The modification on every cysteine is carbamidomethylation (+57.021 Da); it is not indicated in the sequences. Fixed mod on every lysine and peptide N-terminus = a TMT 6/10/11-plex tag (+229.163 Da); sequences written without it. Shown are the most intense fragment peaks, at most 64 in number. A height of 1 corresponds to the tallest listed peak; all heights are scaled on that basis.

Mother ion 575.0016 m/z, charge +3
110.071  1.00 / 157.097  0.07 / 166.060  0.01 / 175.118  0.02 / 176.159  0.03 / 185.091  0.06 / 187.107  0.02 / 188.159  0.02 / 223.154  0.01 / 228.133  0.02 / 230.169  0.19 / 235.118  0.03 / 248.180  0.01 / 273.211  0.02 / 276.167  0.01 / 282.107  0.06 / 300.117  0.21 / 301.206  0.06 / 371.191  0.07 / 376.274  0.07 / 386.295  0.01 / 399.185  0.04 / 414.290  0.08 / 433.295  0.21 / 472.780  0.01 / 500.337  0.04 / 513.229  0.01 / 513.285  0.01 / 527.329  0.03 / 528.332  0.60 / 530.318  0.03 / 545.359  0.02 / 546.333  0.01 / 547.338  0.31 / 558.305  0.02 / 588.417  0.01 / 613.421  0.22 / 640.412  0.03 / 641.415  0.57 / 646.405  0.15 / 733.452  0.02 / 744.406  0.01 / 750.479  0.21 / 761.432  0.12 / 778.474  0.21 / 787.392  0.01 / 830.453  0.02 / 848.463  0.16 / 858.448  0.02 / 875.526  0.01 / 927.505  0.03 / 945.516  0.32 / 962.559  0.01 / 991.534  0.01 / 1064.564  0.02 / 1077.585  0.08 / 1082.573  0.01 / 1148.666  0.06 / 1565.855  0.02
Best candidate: ALNLHPSDVNGK
Confidence in the match: firm
PTMs: only the fixed ones
Formula: C70[13C]8H129N19[15N]2O22
Mass error: -0.0 ppm
Protein match: C2 domain-containing protein (NEMVEDRAFT_v1g86315, A7RLZ1)
Location: 1491-1502
Protein's organism: Nematostella vectensis
Residues whose order the peaks leave open: none
Assignments:
110.071  1.00 immonium H / 157.097  0.07 internal PS-CO / 166.060  0.01 ? / 175.118  0.02 ? / 176.159  0.03 ? / 185.091  0.06 internal PS / 187.107  0.02 ? / 188.159  0.02 ? / 223.154  0.01 ? / 228.133  0.02 internal LN / 230.169  0.19 cleaved tag / 235.118  0.03 internal HP / 248.180  0.01 ? / 273.211  0.02 a1 / 276.167  0.01 ? / 282.107  0.06 internal PSD-H2O / 300.117  0.21 internal PSD / 301.206  0.06 b1 / 371.191  0.07 ? / 376.274  0.07 y1 / 386.295  0.01 a2 / 399.185  0.04 internal PSDV / 414.290  0.08 b2 / 433.295  0.21 y2 / 472.780  0.01 b7-H2O²⁺ / 500.337  0.04 a3 / 513.229  0.01 internal PSDVN / 513.285  0.01 ? / 527.329  0.03 ? / 528.332  0.60 b3 / 530.318  0.03 ? / 545.359  0.02 ? / 546.333  0.01 ? / 547.338  0.31 y3 / 558.305  0.02 ? / 588.417  0.01 ? / 613.421  0.22 a4 / 640.412  0.03 ? / 641.415  0.57 b4 / 646.405  0.15 y4 / 733.452  0.02 ? / 744.406  0.01 y5-NH3 / 750.479  0.21 a5 / 761.432  0.12 y5 / 778.474  0.21 b5 / 787.392  0.01 ? / 830.453  0.02 y6-H2O / 848.463  0.16 y6 / 858.448  0.02 ? / 875.526  0.01 b6 / 927.505  0.03 y7-H2O / 945.516  0.32 y7 / 962.559  0.01 b7 / 991.534  0.01 ? / 1064.564  0.02 y8-H2O / 1077.585  0.08 b8 / 1082.573  0.01 y8 / 1148.666  0.06 ? / 1565.855  0.02 ?

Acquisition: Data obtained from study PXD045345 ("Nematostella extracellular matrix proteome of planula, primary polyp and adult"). organism=Nematostella vectensis. Sample conditions: material: decellularized mesoglea (extracellular matrix). Peptides were generated by digestion with trypsin. Which instrument? Q Exactive.